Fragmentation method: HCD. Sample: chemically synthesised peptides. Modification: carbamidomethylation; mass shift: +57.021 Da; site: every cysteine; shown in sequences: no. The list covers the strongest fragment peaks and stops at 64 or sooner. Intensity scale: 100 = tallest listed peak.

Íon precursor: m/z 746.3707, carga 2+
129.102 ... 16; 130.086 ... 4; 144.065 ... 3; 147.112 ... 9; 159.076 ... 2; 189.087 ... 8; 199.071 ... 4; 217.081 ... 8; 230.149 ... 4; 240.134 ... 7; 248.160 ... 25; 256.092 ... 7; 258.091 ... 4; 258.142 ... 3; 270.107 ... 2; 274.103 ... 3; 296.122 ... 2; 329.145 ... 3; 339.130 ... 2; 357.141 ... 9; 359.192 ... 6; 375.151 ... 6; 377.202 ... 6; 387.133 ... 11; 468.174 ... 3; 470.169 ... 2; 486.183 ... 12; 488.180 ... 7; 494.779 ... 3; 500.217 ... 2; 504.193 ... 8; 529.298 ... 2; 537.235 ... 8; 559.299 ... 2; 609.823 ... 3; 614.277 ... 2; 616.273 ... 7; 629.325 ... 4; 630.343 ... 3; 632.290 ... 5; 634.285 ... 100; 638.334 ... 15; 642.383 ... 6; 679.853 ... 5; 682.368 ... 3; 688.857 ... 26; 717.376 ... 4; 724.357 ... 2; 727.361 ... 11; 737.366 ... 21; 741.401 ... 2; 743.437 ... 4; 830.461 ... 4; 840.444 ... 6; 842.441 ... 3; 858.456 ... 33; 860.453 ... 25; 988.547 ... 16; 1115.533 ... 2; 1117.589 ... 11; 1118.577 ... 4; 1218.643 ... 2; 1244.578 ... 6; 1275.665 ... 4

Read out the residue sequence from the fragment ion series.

The precursor m/z of 746.3707 at charge 2+ translates to a neutral mass of 1490.727 Da.

y series, C-terminal end first, starting from the mass of water plus a proton (19.018):
y1 147.112: +128.094 = K
y2 248.160: +101.048 = T
y3 377.202: +129.042 = E
y4 537.235: +160.033 = C(+57.02)
y5 634.285: +97.050 = P
y7 860.453: +226.168 = perhaps L/I + L/I
y8 988.547: +128.094 = K
y9 1117.589: +129.042 = E
y10 1218.643: +101.054 = T
y11 1275.665: +57.022 = G
Delta mass, final y ion to intact peptide (MH+): 216.07 = maybe D + T, or E + S; order not shown

b series (read from the N-terminus; start 1.007, a proton):
b2 217.081: +216.074 = maybe D + T, or E + S; order not shown
b3 274.103: +57.022 = G
b4 375.151: +101.048 = T
b5 504.193: +129.042 = E
b6 632.290: +128.097 = K
b8 858.456: +226.166 = perhaps L/I + L/I
b10 1115.533: +257.077 = maybe C(+57.02) + P; order not shown
b11 1244.578: +129.045 = E
Last b ion to whole peptide (MH+, less water): 229.15 = maybe K + T; order not shown

Partial sequence: <gap 216.074>GTEK<gap 226.166>PCETK.

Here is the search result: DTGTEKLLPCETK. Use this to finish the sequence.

DT accounts for the 216.074 gap (calc. 216.075).
LL accounts for the 226.166 gap (calc. 226.168).
The whole peptide comes to 1490.729 Da, against 1490.727 measured.

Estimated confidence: 99%
Fragment annotation: 129.102 [y1-H2O], 130.086 [y1-NH3], 147.112 [y1], 159.076 [internal TG], 189.087 [a2], 199.071 [b2-H2O], 217.081 [b2], 230.149 [y2-H2O], 248.160 [y2], 256.092 [b3-H2O], 258.091 [internal PC], 274.103 [b3], 357.141 [b4-H2O], 359.192 [y3-H2O], 375.151 [b4], 377.202 [y3], 387.133 [internal PCE], 486.183 [b5-H2O], 488.180 [internal PCET], 494.779 [y8^2+], 500.217 [internal LPCE], 504.193 [b5], 537.235 [y4], 559.299 [y9^2+], 609.823 [y10^2+], 614.277 [b6-H2O], 616.273 [y5-H2O], 629.325 [y11-H2O^2+], 632.290 [b6], 634.285 [y5], 638.334 [y11^2+], 679.853 [y12-H2O^2+], 688.857 [y12^2+], 727.361 [b7-H2O], 737.366 [precursor-H2O^2+], 830.461 [a8], 840.444 [b8-H2O], 842.441 [y7-H2O], 858.456 [b8], 860.453 [y7], 988.547 [y8], 1115.533 [b10], 1117.589 [y9], 1218.643 [y10], 1244.578 [b11], 1275.665 [y11]